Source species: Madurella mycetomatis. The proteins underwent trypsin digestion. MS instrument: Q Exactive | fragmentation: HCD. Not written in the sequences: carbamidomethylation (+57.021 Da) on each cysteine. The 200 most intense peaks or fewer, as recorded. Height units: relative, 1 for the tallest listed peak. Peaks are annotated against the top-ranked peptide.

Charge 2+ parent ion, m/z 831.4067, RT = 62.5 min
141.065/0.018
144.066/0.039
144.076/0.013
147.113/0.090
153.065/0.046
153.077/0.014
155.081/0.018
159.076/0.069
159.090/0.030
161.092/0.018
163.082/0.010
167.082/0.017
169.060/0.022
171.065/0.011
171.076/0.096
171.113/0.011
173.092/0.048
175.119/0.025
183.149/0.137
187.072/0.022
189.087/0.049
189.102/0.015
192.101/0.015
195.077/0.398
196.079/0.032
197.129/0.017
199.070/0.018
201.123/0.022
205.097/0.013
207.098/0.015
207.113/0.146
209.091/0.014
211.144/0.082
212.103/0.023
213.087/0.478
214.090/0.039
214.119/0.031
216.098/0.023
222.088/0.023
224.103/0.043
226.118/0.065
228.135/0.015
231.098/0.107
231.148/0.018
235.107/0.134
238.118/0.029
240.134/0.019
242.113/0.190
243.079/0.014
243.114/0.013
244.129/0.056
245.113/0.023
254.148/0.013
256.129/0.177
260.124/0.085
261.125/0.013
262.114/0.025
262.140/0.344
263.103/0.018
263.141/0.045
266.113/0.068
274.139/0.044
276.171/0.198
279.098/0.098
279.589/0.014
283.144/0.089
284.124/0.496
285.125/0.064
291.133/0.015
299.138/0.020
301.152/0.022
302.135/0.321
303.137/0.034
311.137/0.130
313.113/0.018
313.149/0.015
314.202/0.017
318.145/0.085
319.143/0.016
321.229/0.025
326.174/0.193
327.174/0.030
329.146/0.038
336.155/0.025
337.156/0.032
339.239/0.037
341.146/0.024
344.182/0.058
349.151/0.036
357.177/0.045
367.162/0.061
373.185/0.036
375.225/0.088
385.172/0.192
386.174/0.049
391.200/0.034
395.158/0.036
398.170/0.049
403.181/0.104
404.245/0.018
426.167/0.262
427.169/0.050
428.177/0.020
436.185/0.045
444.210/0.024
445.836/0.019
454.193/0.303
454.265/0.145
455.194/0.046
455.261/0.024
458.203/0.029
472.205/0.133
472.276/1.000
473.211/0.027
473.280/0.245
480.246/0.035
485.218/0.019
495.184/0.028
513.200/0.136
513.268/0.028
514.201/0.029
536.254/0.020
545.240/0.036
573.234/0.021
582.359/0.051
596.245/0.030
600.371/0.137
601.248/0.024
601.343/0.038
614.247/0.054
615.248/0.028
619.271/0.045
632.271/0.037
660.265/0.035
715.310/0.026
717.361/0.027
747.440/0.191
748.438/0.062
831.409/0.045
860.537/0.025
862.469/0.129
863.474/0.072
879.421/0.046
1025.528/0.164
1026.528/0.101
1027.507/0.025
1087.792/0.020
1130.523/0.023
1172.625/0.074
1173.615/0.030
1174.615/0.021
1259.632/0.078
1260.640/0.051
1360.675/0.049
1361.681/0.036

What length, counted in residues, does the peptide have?
Number of residues: 14.

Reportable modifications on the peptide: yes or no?
Yes, report acetylation on the N-terminus.

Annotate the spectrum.
ion	m/z
y1	147.113
y2	262.140
y3	375.225
y4	472.276
y5	600.371
y6	747.440
y7	862.469
y8	1025.528
y8^2	513.268
y10	1259.632
y11	1360.675
b1	144.066
b2	231.098
b3	302.135
b4	403.181
y2-18	244.129
y2-17	245.113
y4-18	454.265
y5-18	582.359
b2-18	213.087
b3-18	284.124
b4-18	385.172
b5-18	472.205
b6-18	619.271
a3	274.139
p^2	831.409
int SA-18	141.065
int AT-18	155.081
int SA	159.076
int TS-28	161.092
int TS-18	171.076
int AT	173.092
int PL-28	183.149
int TS	189.087
int SF-28	207.113
int PL	211.144
int SF	235.107
int SAT-18	242.113
int SAT	260.124
int DF	263.103
int FK	276.171
int YD	279.098
int FY-28	283.144
int FY	311.137
int TSF-18	318.145
int PLD	326.174
int TSF	336.155
int KPL	339.239
int DFK	391.200
int SFY	398.170
int FYD	426.167
int SFYD	513.200
int FYDF	573.234
b2-18 iso1	214.090
int SAT-18 iso1	243.114
int SAT iso1	261.125
y2 iso1	263.141
b3-18 iso1	285.125
b3 iso1	303.137
int PLD iso1	327.174
b4-18 iso1	386.174
int FYD iso1	427.169
int FYD iso2	428.177
b5-18 iso1	473.211
y4 iso1	473.280
int SFYD iso1	514.201
y6 iso1	748.438
y7 iso1	863.474
y8 iso1	1026.528
y10 iso1	1260.640
y11 iso1	1361.681

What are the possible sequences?
1. [Acetyl]-TSATSFYDFKPLDK (99%)